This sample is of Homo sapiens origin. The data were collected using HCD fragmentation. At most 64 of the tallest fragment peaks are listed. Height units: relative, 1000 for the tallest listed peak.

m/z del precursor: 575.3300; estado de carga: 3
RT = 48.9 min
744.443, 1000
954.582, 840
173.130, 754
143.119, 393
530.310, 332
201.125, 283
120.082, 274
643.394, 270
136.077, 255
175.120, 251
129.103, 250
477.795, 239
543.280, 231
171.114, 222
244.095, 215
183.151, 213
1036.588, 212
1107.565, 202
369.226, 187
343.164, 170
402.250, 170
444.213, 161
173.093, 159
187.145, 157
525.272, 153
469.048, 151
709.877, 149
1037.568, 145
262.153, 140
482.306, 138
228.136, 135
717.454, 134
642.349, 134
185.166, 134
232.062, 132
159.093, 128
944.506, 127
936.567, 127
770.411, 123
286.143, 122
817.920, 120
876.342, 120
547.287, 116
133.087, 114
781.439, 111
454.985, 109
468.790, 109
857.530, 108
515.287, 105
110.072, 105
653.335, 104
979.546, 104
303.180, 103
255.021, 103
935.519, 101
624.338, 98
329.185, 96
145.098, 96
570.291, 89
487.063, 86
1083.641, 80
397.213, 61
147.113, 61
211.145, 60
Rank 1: SIQDVVQPLTLQVQR
How sure: strong, 90%
Competing matches: none found
Modifications: none | Elemental formula: C75H130N22O24 | Explained intensity: 54% | Precursor neutral mass: 1722.968 Da | Stretches of unproven order: S1-I2
Assigned peaks:
mz,ion
175.120,y1 +R
303.180,y2 +Q
402.250,y3 +V
530.310,y4 +Q
643.394,y5 +L
744.443,y6 +T
857.530,y7 +L
954.582,y8 +P
477.795,y8²⁺
201.125,b2 +SI
329.185,b3 +Q
444.213,b4 +D
543.280,b5 +V
642.349,b6 +V
770.411,b7 +Q
936.567,y8-H2O
468.790,y8-H2O²⁺
525.272,b5-H2O
624.338,b6-H2O
173.130,a2
515.287,a5
183.151,int(PL-CO)
211.145,int(PL)
228.136,int(VQ)
244.095,int(QD)
343.164,int(QDV)